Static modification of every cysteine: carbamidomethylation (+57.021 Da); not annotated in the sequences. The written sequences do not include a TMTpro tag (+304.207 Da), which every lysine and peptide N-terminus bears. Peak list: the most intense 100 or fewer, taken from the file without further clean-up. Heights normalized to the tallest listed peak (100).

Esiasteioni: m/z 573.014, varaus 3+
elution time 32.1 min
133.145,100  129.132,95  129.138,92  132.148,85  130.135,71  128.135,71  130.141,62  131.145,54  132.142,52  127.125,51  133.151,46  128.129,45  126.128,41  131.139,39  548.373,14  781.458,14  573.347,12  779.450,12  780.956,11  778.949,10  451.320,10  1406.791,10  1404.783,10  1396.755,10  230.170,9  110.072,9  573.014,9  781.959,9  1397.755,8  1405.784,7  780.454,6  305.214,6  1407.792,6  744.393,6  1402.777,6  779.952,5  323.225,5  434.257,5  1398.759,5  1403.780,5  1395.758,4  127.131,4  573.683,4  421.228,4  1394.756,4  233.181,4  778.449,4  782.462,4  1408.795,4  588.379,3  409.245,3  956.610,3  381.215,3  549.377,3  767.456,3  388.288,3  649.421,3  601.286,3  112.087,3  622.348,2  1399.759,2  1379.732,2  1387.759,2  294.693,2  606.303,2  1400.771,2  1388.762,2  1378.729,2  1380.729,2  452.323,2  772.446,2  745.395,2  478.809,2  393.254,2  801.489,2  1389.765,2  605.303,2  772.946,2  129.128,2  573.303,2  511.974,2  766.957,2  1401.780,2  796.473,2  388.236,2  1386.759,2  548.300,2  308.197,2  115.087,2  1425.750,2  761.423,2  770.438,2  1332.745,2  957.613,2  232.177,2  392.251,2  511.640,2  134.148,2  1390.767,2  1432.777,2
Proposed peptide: ENGRPPLTPK
Confidence: 0.99
Alternatives: none close
Molecular formula: C64[13C]14H131N17[15N]4O21
Calculated monoisotopic mass: 1716.0179 Da
Bonds covered: 6 of 9
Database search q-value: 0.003
Order not shown by the fragments: G3-R4, P5-L7
Peak identities: 112.09 immonium R-17, 126.13 reporter, 127.13 reporter, 127.13 reporter, 128.13 reporter, 128.14 reporter, 129.13 reporter, 129.13 reporter, 129.14 reporter, 130.14 reporter, 130.14 reporter, 131.14 reporter, 131.15 reporter, 132.14 reporter, 132.15 reporter, 133.15 reporter, 133.15 reporter, 134.15 reporter, 305.21 cleaved tag, 308.20 int(PPL), 381.22 b4^2, 409.25 int(PPLT), 421.23 b5-17^2, 434.26 b1, 451.32 y1, 452.32 y1+i, 478.81 y6^2, 548.30 b2, 548.37 y2, 549.38 y2+i, 573.01 precursor^3, 573.35 precursor^3+i, 573.68 precursor^3+2i, 649.42 y3, 744.39 b4-17, 745.40 b4-17+i, 761.42 b4, 956.61 y6, 957.61 y6+i

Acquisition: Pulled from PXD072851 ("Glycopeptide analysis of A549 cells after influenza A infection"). Host proteins cross-linked to influenza A haemagglutinin were knocked down by siRNA in A549 cells, and the effect on the host proteome and on haemagglutinin glycosylation after infection was measured. Full proteome and glycopeptide-enriched samples were TMT-labelled, pooled and pre-fractionated before LC-MS/MS; these runs are full-proteome fractions of one TMT set. The sample: organism: Homo sapiens; influenza A virus; strain: A549; material: cells; fraction: F14. enzyme=trypsin. Which fragmentation method? HCD.